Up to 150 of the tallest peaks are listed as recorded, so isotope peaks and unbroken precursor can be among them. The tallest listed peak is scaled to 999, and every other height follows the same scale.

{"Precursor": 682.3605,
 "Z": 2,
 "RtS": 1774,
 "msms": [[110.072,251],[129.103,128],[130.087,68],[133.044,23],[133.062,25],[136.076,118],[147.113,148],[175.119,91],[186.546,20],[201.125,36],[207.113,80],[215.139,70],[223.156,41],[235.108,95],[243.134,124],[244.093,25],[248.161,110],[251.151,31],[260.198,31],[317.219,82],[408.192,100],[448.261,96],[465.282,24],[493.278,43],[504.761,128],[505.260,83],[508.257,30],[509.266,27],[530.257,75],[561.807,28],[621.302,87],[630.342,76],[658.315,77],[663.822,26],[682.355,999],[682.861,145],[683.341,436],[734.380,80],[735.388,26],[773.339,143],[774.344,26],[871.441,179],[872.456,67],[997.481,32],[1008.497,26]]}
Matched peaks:
y1 147.113
y2 248.161
y3 408.192
y5 621.302
y6 734.380
y7 871.441
y8 1008.497
y8++ 504.761
b2 243.134
b4 493.278
b5 630.342
y1-H2O 129.103
y1-NH3 130.087
a2 215.139
a4 465.282
LH-CO internal 223.156
LH internal 251.151
Imm-H 110.072
Imm-C(cam) 133.044
y8++ M+1 505.260
y6 M+1 735.388
Peptide: LELHHINVC[+57.0215]TK 99%
Mods: carbamidomethylation on C9
Chemical formula: C59H98N18O17S
Mass error: -1.0 ppm
Cleavages seen: 8 of 10
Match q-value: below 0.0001
Source protein: Glyoxalase/bleomycin resistance protein/dioxygenase (Pden_0191, A1AYG3)
Protein positions: 3-13
Neutral mass: 1362.706 Da
Order not shown by the fragments: L1-E2, N7-V8

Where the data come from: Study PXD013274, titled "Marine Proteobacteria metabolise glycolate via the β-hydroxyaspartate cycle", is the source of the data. Sampled organism(s): Paracoccus denitrificans PD1222. Sample conditions: strain: PD1222; material: cells; time: mid-exponential phase; extract: SDS lysate, tryptic peptides (SP3). Proteolysis: trypsin. Measured on Q Exactive.